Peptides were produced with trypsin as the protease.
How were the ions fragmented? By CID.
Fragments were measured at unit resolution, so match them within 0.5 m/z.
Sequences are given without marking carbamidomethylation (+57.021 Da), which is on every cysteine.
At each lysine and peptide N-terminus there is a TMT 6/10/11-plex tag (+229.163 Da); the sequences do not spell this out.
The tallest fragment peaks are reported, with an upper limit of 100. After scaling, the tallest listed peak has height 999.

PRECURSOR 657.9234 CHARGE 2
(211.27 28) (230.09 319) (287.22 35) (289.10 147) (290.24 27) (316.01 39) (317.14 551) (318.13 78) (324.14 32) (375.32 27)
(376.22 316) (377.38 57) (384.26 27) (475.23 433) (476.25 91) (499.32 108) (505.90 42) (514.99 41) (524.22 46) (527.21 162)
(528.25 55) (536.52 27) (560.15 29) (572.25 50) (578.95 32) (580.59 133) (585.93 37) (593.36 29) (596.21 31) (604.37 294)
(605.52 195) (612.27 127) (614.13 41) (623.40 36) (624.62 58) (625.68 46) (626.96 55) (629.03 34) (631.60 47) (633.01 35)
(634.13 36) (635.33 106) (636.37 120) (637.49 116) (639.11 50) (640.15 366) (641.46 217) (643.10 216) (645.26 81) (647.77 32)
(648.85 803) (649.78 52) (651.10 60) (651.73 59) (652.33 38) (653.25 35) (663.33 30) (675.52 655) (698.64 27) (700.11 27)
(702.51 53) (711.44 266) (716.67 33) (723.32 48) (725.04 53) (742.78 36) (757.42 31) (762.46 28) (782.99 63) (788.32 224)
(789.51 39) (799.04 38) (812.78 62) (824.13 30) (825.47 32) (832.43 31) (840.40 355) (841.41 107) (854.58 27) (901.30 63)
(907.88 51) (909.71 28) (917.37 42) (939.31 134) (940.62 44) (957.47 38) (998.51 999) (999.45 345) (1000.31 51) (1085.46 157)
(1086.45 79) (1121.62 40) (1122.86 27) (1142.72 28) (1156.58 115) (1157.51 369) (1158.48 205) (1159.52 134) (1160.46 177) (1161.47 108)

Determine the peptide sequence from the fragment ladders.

From precursor m/z 657.9234 and charge 2+, the neutral mass comes to 1313.832 Da.

y ladder (C-terminus first), start = water + proton (19.018):
y1 376.22: +357.20 = K(+229.16)
y2 475.23: +99.01 = V
y3 604.37: +129.14 = E
y4 675.52: +71.15 = A
y5 788.32: +112.80 = L/I
y7 998.51: +210.19 = maybe L/I + P; order not shown
From the last y ion up to MH+: 316.33 = S with the terminal +229.16

We read the b series from the N-terminus, starting from a proton (1.007):
b1 317.14: +316.13 = S with the terminal +229.16
b3 527.21: +210.07 = maybe L/I + P; order not shown
b4 640.15: +112.94 = L/I
b5 711.44: +71.29 = A
b6 840.40: +128.96 = E
b7 939.31: +98.91 = V
End of the b ladder to MH+ - H2O: 357.52 = K(+229.16)

These steps get as far as S(210.07 Da)LAEVK, leaving the gaps open. L is written for L/I.

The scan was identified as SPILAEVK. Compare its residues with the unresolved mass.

The gap of 210.07 is PI, calculated 210.137.
Whole peptide: calculated 1313.832 Da, measured 1313.832.

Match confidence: 0.99
Matched peaks: 376.22 y1, 475.23 y2, 604.37 y3, 675.52 y4, 788.32 y5, 998.51 y7, 317.14 b1, 527.21 b3, 640.15 b4, 711.44 b5, 840.40 b6, 939.31 b7, 289.10 a1, 499.32 a3, 612.27 a4, 648.85 parent-H2O²⁺, 377.38 y1 M+1, 476.25 y2 M+1, 528.25 b3 M+1, 789.51 y5 M+1, 841.41 b6 M+1, 999.45 y7 M+1